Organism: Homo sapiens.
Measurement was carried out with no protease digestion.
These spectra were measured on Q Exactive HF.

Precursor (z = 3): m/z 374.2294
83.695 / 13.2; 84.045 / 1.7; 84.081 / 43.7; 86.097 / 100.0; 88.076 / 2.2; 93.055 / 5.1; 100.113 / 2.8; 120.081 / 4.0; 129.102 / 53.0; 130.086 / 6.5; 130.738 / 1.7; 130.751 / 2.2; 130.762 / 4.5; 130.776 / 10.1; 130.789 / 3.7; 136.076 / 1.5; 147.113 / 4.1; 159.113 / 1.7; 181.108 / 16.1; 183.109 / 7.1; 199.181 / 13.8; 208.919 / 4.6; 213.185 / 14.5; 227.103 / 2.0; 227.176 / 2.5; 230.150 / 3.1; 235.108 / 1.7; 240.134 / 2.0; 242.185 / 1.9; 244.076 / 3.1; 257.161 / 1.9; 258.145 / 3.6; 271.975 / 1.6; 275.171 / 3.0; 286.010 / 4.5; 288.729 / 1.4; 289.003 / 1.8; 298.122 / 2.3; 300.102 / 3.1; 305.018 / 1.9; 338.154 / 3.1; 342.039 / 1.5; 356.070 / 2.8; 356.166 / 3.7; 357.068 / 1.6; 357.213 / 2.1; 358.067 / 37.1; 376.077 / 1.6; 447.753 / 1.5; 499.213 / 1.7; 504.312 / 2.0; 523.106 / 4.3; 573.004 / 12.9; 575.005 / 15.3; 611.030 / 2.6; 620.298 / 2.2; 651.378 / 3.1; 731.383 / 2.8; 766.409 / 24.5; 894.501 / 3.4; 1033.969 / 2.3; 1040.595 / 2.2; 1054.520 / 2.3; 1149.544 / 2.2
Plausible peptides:
* IIKDFTKQK 99%
Mods: none; Chemical formula: C52H89N13O14; Share of listed intensity explained: 55%; Backbone bonds with an ion: 6 of 8; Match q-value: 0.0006; Source protein: DNA replication licensing factor MCM5 (MCM5, P33992); Protein's organism: Homo sapiens; Measured neutral mass: 1119.666 Da
Matched peaks: 84.045 = imm. Q-NH3; 84.081 = imm. K-NH3; 86.097 = imm. L/I; 120.081 = imm. F; 129.102 = y1-H2O; 130.086 = y1-NH3; 147.113 = y1; 199.181 = a2; 227.176 = b2; 257.161 = y2-H2O; 258.145 = y2-NH3; 275.171 = y2; 357.213 = int IKD; 447.753 = y7 2+; 504.312 = y4; 651.378 = y5; 766.409 = y6; 894.501 = y7